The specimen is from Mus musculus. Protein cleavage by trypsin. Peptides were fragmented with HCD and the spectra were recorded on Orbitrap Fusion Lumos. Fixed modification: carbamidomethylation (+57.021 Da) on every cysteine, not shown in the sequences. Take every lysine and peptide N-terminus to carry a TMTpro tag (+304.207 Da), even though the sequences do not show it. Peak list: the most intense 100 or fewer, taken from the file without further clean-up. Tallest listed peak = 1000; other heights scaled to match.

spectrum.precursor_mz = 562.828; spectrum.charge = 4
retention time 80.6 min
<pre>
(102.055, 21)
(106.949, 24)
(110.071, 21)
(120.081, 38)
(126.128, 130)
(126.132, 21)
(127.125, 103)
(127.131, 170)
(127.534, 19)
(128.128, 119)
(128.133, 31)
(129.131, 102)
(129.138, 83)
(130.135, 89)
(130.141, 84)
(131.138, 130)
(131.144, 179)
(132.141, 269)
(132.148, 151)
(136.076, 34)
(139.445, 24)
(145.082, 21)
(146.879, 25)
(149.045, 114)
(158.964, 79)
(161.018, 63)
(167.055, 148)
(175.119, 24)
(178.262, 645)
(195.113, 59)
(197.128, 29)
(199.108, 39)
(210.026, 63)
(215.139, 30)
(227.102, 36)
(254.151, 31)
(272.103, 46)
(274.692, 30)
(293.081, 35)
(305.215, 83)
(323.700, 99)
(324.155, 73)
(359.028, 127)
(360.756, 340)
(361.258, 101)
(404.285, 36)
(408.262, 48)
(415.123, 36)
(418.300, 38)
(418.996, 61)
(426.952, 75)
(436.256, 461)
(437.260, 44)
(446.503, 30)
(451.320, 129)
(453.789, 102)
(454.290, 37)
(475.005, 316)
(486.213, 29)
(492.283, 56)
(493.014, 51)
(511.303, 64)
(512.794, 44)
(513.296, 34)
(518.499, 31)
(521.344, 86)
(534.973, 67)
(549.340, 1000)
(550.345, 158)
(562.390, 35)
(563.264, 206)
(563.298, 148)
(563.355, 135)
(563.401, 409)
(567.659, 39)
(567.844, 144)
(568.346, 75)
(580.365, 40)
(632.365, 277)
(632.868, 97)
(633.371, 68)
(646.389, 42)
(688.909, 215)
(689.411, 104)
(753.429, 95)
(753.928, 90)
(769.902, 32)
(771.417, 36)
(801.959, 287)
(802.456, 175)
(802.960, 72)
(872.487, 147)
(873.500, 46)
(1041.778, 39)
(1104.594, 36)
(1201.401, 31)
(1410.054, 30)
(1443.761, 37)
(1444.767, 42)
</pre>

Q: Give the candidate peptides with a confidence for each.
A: MLPPEIELDADLRK (99%)

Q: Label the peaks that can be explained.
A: 451.320 y1+, 360.756 y3++, 453.789 y5++, 511.303 y6++, 567.844 y7++, 632.365 y8++, 688.909 y9++, 753.429 y10++, 801.959 y11++, 534.973 y11+++, 436.256 b1+, 549.340 b2+, 646.389 b3+, 872.487 b5+, 408.262 a1+, 521.344 a2+, 195.113 int. PP, 199.108 int. PE-CO, 227.102 int. PE, 324.155 int. PPE, 102.055 imm. E, 305.215 tag ion, 126.128 reporter, 126.132 reporter, 127.125 reporter, 127.131 reporter, 128.128 reporter, 128.133 reporter, 129.131 reporter, 129.138 reporter, 130.135 reporter, 130.141 reporter, 131.138 reporter, 131.144 reporter, 132.141 reporter, 132.148 reporter, 361.258 y3++ 13C, 437.260 b1+ 13C, 454.290 y5++ 13C, 550.345 b2+ 13C, 568.346 y7++ 13C, 632.868 y8++ 13C, 633.371 y8++ 13C2, 689.411 y9++ 13C, 753.928 y10++ 13C, 802.456 y11++ 13C, 802.960 y11++ 13C2

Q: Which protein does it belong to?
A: Titin (Ttn, A2ASS6), residues 23644 to 23657.

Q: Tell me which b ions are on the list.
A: b1, b2, b3 and b5.

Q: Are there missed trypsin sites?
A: 1 missed, following R13.

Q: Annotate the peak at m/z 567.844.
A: The peak at m/z 567.844 belongs to y7++, i.e. the last 7 residues (LDADLRK), charge 2+.